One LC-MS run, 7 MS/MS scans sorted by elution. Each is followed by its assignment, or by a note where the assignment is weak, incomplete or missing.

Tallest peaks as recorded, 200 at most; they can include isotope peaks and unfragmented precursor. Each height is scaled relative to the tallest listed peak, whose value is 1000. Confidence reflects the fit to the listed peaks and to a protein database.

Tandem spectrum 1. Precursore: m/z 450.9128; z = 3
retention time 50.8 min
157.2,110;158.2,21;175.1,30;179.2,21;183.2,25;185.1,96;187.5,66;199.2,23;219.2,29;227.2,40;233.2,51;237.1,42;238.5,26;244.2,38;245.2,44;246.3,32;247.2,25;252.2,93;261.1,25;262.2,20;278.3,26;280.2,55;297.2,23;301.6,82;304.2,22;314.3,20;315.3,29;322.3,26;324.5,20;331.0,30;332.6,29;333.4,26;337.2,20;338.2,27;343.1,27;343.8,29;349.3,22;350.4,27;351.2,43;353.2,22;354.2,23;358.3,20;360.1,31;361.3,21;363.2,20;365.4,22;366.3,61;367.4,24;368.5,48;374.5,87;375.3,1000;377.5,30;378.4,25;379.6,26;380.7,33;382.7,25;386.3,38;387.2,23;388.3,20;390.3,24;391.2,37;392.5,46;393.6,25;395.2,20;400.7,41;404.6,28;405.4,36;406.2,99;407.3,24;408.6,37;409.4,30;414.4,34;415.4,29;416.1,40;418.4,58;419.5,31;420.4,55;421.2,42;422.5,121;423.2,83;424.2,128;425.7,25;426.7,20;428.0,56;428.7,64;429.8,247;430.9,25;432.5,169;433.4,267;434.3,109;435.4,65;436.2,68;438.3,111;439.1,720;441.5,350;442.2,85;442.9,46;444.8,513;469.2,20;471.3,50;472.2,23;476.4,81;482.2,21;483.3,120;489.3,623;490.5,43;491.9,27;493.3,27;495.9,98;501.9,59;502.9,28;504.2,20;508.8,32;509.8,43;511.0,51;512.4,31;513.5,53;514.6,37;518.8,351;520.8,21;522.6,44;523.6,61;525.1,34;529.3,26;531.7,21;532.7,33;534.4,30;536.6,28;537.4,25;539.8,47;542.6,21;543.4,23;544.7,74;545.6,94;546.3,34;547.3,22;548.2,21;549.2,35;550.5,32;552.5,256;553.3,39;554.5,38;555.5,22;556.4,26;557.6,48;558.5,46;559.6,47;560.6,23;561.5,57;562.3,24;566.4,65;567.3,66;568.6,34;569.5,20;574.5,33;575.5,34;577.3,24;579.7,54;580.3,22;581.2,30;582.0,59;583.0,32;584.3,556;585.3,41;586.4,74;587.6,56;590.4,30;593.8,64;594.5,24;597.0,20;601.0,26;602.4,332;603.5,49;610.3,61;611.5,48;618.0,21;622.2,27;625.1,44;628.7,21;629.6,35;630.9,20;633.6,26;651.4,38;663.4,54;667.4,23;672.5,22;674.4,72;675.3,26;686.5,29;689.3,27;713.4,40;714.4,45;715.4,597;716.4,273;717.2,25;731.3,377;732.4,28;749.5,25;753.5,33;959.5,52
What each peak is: 375.3: y6++ or b6++, 489.3: y4+ or b8++, 518.8: y9++, 602.4: y5+ or b5+, 483.3: y8++, 374.5: y3+, 301.6: b5++ or y5++, 386.3: b3+
Rank 1: EK[+57.0215]ATDFIDKVK
P(correct): 70%
Other contenders: nothing close

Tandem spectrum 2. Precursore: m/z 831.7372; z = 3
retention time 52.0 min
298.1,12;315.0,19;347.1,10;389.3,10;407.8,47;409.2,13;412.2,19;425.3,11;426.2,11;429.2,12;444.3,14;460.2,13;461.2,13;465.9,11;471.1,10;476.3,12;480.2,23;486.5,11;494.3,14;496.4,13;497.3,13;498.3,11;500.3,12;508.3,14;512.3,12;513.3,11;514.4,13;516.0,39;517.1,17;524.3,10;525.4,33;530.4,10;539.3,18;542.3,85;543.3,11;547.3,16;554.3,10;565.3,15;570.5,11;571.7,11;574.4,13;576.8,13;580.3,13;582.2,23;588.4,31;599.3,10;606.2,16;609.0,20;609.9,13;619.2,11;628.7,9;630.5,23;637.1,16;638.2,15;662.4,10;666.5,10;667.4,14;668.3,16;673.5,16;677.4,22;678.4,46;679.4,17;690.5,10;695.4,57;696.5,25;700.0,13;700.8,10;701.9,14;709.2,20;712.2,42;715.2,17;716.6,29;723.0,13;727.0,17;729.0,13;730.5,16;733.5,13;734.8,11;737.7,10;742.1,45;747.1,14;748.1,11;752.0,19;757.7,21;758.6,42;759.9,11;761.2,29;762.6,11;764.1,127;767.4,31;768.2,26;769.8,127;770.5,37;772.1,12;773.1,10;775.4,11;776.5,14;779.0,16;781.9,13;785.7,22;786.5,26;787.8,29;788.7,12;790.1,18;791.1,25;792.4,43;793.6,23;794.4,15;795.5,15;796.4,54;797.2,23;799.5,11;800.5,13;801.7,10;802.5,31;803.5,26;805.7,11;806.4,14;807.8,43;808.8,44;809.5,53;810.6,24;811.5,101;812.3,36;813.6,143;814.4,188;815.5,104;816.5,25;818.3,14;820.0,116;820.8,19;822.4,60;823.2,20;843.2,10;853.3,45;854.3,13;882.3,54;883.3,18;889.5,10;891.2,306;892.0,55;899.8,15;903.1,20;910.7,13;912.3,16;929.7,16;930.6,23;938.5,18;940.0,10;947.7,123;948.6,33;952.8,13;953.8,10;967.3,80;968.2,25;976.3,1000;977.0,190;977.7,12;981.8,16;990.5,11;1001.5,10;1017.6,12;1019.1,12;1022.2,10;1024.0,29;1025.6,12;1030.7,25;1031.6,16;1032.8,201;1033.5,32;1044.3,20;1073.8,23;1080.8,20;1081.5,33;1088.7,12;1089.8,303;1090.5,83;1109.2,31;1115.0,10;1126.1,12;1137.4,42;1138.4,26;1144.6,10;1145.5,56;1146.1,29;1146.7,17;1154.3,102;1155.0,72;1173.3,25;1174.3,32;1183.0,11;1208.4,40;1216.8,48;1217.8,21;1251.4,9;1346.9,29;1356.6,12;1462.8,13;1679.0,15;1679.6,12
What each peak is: 976.3: y18++, 891.2: y16++, 1089.8: y20++, 1032.8: y19++, 814.4: y7+, 764.1: y21-H2O+++ or y21-NH3+++, 769.8: y21+++, 947.7: y17++, 815.5: y7+ iso1, 1154.3: y21++, 542.3: b5+, 695.4: b7-NH3+, 796.4: y7-H2O+, 1216.8: y11+, 742.1: y13++, 1109.2: b21++, 588.4: y5+, 1030.7: y9+, 696.5: b7-NH3+ iso1, 1217.8: y11+ iso1, 1031.6: y9+ iso1, 543.3: b5+ iso1
Rank 1: ANENLGLNPSHEGETDPEKIAEK picked at isotope +1
P(correct): 98%
Other contenders: nothing close
Modified residues: none
Backbone bonds with an ion: 12 of 22
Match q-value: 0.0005
Organism: Staphylococcus aureus

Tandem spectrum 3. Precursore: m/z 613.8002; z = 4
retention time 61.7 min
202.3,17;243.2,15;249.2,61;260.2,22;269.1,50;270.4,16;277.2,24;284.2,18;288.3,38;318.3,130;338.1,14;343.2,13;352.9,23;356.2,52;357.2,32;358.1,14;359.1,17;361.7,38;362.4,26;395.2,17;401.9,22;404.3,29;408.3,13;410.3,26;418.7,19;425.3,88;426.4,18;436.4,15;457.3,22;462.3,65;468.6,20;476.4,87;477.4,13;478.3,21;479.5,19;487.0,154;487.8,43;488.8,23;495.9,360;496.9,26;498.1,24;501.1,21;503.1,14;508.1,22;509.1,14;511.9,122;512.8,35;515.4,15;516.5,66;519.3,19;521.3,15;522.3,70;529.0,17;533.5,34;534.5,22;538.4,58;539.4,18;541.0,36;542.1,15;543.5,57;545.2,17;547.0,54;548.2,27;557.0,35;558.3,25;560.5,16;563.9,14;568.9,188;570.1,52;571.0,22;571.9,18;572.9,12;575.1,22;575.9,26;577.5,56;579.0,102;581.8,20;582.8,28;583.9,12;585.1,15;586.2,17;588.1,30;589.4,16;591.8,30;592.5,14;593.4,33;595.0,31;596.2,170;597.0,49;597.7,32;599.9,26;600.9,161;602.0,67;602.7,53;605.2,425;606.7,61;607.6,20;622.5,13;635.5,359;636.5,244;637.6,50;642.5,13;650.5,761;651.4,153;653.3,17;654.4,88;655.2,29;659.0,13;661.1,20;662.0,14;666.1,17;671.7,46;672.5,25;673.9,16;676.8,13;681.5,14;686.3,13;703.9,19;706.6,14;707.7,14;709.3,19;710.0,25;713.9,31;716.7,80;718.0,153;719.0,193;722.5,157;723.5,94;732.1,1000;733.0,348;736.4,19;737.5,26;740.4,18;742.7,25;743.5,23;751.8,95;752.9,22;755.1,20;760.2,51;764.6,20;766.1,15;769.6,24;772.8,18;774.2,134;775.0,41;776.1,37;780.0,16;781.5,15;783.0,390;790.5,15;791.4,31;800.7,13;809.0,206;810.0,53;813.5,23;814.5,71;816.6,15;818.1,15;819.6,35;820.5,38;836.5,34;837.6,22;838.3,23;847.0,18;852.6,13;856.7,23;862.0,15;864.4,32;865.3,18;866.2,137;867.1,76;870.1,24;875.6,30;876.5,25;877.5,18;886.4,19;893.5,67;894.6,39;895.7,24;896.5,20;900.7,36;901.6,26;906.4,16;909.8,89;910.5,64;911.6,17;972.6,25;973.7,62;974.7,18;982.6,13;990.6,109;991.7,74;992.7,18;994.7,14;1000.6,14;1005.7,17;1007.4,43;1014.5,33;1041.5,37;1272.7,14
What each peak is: 732.1: b13++, 650.5: b12++, 495.9: y9++, 635.5: y5+, 809.0: b15++, 568.9: b11++, 722.5: y6+, 866.2: b16++, 318.3: y5++, 511.9: b10++, 990.6: y9+, 751.8: y13++, 723.5: y6+ iso1, 909.8: b17++, 425.3: y3+, 476.4: b9++, 991.7: y9+ iso1, 814.5: b8+, 893.5: y8+, 538.4: y4+, 894.6: y8+ iso1, 288.3: y2+, 836.5: y7+, 558.3: b5+, 837.6: y7+ iso1, 539.4: y4+ iso1, 426.4: y3+ iso1
Rank 1: M[+15.9949]VEVT[-18.0106]QGAHANYYPGNSPLHLR
P(correct): 40%
Other contenders: M[+15.9949]VE[-18.0106]VTQGAHANYYPGNSPLHLR - 40%
Positional isomers that this scan does not fully resolve.
Organism: Staphylococcus aureus

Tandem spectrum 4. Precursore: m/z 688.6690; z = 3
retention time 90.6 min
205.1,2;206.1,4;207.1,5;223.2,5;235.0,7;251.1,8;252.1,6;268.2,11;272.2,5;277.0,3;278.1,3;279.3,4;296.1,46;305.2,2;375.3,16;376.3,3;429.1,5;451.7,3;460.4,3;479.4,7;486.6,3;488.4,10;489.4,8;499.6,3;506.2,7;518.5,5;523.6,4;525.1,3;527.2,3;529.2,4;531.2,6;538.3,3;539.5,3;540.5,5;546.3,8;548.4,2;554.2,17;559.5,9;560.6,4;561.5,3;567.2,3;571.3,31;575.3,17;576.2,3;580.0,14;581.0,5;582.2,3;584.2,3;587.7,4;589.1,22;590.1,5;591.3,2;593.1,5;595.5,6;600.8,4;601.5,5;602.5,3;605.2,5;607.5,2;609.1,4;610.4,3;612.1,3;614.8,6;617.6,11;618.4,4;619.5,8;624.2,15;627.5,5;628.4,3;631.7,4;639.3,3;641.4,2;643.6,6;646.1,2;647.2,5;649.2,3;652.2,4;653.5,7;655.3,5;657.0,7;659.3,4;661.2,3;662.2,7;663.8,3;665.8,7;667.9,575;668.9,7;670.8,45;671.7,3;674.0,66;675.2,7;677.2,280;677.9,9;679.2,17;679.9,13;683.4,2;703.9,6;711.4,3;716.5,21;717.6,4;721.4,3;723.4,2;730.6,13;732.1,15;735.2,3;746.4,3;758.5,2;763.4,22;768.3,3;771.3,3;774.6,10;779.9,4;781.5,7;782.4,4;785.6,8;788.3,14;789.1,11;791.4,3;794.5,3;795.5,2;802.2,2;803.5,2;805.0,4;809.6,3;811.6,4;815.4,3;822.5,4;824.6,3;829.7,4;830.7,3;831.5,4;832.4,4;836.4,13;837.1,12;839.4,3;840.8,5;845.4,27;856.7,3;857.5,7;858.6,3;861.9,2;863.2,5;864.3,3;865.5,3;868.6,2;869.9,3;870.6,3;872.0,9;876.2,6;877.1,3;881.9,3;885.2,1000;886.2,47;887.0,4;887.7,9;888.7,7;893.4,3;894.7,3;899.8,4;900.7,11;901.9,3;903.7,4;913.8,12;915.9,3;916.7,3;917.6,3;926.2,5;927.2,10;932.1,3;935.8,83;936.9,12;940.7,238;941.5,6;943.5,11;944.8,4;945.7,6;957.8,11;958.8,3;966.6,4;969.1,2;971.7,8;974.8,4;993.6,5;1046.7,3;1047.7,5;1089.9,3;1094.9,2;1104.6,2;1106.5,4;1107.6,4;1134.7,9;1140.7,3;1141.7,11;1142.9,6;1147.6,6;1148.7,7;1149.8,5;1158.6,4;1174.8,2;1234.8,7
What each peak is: 940.7: y9-NH3+, 845.4: b15++
Rank 1: AEERN[+0.9840]DDLYAGIDLINNK
P(correct): 25%
Other contenders: AEERNDDLYAGIDLINNK picked at isotope +1 - 15%

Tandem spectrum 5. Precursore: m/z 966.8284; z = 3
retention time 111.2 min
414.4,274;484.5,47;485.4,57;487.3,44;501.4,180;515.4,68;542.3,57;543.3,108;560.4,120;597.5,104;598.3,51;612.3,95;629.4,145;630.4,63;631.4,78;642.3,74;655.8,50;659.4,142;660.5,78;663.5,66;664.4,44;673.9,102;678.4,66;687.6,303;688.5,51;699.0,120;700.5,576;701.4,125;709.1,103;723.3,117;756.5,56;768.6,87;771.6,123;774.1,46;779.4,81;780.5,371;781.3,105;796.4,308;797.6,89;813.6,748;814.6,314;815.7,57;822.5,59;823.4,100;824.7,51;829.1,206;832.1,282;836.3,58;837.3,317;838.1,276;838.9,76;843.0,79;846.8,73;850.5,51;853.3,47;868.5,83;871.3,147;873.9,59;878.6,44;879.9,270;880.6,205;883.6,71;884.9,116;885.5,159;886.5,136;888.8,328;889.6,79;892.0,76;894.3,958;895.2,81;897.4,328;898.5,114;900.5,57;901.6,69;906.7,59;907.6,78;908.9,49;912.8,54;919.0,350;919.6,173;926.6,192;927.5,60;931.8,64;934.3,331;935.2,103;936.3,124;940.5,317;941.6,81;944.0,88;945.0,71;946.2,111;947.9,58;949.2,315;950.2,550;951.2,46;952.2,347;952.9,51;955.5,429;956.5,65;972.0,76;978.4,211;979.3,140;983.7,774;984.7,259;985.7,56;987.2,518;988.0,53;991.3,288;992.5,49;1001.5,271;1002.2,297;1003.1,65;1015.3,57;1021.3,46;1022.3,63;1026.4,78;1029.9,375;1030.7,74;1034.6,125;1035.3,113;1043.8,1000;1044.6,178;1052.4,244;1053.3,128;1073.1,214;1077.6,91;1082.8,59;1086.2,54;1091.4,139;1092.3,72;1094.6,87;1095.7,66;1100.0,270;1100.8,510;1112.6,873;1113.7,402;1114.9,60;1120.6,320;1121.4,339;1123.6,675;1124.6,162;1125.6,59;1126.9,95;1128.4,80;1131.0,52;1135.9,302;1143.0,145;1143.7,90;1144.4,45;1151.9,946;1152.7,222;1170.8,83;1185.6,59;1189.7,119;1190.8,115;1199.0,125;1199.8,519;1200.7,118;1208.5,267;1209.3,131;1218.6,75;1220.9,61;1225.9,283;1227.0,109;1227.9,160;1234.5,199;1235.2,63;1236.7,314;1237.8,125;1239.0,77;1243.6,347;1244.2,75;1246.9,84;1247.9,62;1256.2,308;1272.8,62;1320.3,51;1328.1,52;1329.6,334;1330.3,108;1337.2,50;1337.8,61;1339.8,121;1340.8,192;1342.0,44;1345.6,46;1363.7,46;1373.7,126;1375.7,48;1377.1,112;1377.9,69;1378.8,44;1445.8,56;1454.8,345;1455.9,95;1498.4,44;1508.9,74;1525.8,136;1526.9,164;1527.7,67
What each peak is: 1043.8: b20++, 894.3: b17++, 1112.6: y11+, 983.7: y10+, 813.6: y8+, 1123.6: b11+, 700.5: y7+, 1199.8: b23++, 987.2: b19++, 1113.7: y11+ iso1, 780.5: b15++, 919.0: y27+++, 1243.6: b24++, 1454.8: y14+, 1329.6: y26++, 888.8: y17++, 897.4: b9+, 1120.6: y21++, 837.3: b16++, 814.6: y8+ iso1, 1236.7: b12+, 796.4: b8+, 687.6: b13++, 1135.9: b22++, 1225.9: y12+, 832.1: y16++, 414.4: y4+, 1001.5: y19++, 1100.0: b21++, 984.7: y10+ iso1, 1052.4: y20++, 926.6: y9+, 501.4: y5+, 1124.6: b11+ iso1, 629.4: y6+, 659.4: b7+, 1373.7: b13+, 1237.8: b12+ iso1, 701.4: y7+ iso1, 1339.8: y13+, 898.5: b9+ iso1, 1227.0: y12+ iso1, 1455.9: y14+ iso1, 797.6: b8+ iso1, 1094.6: y11-H2O+, 660.5: b7+ iso1, 630.4: y6+ iso1, 927.5: y9+ iso1, 542.3: b6-H2O+
Rank 1: [+57.0215]-SPFGGGVHTPELHADNLEGILAQSPGLK
P(correct): 50%
Other contenders: nothing close

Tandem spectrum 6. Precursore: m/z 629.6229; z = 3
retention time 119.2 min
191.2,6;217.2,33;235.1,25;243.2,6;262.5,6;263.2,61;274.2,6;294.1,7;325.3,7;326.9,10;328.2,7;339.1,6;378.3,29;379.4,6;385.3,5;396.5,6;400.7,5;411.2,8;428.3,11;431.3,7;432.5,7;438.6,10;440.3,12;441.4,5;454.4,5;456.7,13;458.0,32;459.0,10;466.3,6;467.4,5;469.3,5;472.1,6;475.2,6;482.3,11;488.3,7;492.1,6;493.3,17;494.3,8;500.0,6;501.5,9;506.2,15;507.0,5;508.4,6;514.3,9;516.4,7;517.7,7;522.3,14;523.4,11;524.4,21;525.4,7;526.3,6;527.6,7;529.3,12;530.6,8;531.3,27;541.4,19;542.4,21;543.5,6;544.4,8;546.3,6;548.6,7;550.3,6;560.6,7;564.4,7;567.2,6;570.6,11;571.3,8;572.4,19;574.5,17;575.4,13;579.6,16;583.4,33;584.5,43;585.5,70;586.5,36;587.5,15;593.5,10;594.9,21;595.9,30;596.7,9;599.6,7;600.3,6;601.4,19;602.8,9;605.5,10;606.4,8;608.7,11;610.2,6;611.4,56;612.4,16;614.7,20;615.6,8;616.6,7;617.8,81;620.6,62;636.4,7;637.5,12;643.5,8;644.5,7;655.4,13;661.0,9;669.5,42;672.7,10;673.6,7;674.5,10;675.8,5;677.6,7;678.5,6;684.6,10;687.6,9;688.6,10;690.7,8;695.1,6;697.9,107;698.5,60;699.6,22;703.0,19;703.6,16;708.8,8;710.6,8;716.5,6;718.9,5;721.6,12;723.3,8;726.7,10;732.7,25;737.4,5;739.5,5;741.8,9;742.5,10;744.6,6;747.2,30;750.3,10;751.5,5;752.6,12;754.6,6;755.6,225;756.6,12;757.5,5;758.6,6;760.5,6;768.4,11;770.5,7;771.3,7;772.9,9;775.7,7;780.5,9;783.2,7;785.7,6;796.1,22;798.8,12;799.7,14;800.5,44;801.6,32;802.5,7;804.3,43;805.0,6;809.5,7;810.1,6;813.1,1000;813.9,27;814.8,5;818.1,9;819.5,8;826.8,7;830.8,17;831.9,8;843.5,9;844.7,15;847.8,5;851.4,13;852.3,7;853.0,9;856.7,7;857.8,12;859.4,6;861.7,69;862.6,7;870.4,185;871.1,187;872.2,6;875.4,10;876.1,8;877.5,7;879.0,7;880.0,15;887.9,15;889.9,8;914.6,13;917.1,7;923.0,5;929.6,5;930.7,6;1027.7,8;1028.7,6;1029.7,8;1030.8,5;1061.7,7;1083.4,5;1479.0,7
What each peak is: 813.1: y13++, 755.6: y12++, 871.1: b14++, 870.4: y14++, 697.9: y11++, 263.2: b2+, 669.5: y10++, 458.0: y7++, 595.9: y9++, 378.3: b3+, 531.3: y8++, 235.1: a2+, 542.4: y13+++, 379.4: b3+ iso1
Rank 1: FDDN[+0.9840]GFEFYKESLFK
P(correct): 98%
Other contenders: nothing close
Modified residues: deamidation on N4
Precursor mass error: +3.1 ppm
Backbone bonds with an ion: 9 of 14
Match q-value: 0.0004
Organism: Staphylococcus aureus

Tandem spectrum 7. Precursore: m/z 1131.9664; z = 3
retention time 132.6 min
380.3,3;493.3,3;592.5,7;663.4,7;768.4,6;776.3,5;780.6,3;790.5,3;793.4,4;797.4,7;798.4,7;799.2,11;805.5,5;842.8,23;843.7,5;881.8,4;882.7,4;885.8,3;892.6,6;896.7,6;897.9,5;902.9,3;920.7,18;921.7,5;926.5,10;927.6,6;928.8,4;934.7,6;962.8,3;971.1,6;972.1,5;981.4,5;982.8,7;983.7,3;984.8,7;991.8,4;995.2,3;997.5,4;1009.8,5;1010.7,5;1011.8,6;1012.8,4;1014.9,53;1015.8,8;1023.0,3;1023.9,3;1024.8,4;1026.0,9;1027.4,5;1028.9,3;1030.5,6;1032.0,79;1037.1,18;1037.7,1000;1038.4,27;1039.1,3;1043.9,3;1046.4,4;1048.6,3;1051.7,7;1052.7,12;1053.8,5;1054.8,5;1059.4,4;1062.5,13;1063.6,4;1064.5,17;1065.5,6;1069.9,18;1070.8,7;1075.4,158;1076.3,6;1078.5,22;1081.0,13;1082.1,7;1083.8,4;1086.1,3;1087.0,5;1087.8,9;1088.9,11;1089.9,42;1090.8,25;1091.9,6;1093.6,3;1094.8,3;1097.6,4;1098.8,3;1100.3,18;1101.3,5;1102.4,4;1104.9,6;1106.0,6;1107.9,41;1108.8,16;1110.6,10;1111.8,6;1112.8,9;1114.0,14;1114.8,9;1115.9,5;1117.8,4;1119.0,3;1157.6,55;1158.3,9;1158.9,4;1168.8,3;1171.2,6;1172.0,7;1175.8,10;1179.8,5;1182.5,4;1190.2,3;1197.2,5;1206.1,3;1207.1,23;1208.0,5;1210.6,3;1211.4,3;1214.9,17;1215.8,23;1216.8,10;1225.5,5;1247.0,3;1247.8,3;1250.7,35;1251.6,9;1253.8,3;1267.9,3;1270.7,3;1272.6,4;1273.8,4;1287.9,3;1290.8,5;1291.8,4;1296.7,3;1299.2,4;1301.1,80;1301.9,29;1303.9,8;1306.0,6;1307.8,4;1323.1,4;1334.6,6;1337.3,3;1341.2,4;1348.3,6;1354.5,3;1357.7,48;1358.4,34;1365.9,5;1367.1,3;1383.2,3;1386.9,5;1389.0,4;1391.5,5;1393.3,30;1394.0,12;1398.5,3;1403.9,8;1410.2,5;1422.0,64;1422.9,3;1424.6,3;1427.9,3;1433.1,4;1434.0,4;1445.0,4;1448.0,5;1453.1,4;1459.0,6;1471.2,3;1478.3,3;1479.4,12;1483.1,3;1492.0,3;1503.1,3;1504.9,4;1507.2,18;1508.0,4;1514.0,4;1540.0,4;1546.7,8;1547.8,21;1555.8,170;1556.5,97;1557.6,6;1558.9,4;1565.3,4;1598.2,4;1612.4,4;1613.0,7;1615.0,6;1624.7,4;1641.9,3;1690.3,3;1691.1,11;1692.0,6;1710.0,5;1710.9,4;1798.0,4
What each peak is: 1037.7: y31+++, 1555.8: y31++, 1075.4: y32+++, 1301.1: y25++, 1422.0: y28++, 1157.6: y22++, 1014.9: y19++, 1357.7: y26++, 1107.9: y21++, 1250.7: y24++, 1393.3: y27++, 1207.1: y23++
Rank 1: GLLPGNGAITSVVSVSTGVSPQ[+0.9840]FIGKPEPIIMVK
P(correct): 65%
Other contenders: nothing close

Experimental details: The sample was prepared from Staphylococcus aureus subsp. aureus str. Newman. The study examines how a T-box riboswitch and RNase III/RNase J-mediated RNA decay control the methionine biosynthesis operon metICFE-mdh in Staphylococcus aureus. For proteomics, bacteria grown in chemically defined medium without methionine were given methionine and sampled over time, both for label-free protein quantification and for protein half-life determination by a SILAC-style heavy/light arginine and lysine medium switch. For digestion, trypsin was used. Fragmentation technique: CID. Fragment tolerance: 0.5 m/z.